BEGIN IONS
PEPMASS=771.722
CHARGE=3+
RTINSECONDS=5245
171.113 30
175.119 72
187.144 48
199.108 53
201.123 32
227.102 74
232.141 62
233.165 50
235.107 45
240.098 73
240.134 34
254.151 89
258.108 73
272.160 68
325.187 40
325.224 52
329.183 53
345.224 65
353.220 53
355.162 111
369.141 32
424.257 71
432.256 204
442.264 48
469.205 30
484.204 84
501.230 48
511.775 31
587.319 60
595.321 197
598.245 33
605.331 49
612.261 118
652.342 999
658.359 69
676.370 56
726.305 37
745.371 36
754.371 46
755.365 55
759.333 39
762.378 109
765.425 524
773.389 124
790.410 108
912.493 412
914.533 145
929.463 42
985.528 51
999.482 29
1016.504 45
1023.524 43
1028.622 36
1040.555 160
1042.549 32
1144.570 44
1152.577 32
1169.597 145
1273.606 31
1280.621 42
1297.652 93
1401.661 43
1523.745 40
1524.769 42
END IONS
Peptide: LGTVAYANPEQEQFLGYSLGR
Confidence: 0.99
Runners-up: none
Modified residues: none | Calculated monoisotopic mass: 2312.1437 Da | Matched intensity: 85% | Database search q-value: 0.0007 | Protein match: ATP-dependent zinc metalloprotease FtsH (ftsH, A0ABX6EL34) | Measured neutral mass: 2312.144 Da | Order taken from the database: L1-G2, V4-A5, P9-E10
Marked peaks:
m/z 171.113: b2
m/z 175.119: y1
m/z 199.108: internal PE-CO
m/z 201.123: internal TV
m/z 227.102: internal PE
m/z 232.141: y2
m/z 235.107: internal AY
m/z 240.098: internal EQ-H2O
m/z 254.151: b3-H2O
m/z 258.108: internal EQ
m/z 272.160: b3
m/z 329.183: internal GTVA
m/z 345.224: y3
m/z 353.220: b4-H2O
m/z 355.162: internal PEQ
m/z 424.257: b5-H2O
m/z 432.256: y4
m/z 442.264: b5
m/z 469.205: internal NPEQ
m/z 484.204: internal PEQE
m/z 511.775: y9-H2O(2+)
m/z 587.319: b6-H2O
m/z 595.321: y5
m/z 605.331: b6
m/z 612.261: internal PEQEQ
m/z 652.342: y6
m/z 658.359: b7-H2O
m/z 676.370: b7
m/z 759.333: internal PEQEQF
m/z 762.378: y13(2+)
m/z 765.425: y7
m/z 773.389: b8-NH3
m/z 790.410: b8
m/z 912.493: y8
m/z 999.482: b10-NH3
m/z 1016.504: b10
m/z 1023.524: y9-NH3
m/z 1040.555: y9
m/z 1144.570: b11
m/z 1152.577: y10-NH3
m/z 1169.597: y10
m/z 1273.606: b12
m/z 1280.621: y11-NH3
m/z 1297.652: y11
m/z 1401.661: b13
m/z 1523.745: y13

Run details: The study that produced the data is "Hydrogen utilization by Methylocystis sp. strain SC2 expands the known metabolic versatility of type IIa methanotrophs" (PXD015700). Source species: Methylocystis hydrogenophila. Experimental condition: strain: SC2; material: cells. Proteins were cut into peptides with trypsin. Instrument of acquisition: Q Exactive.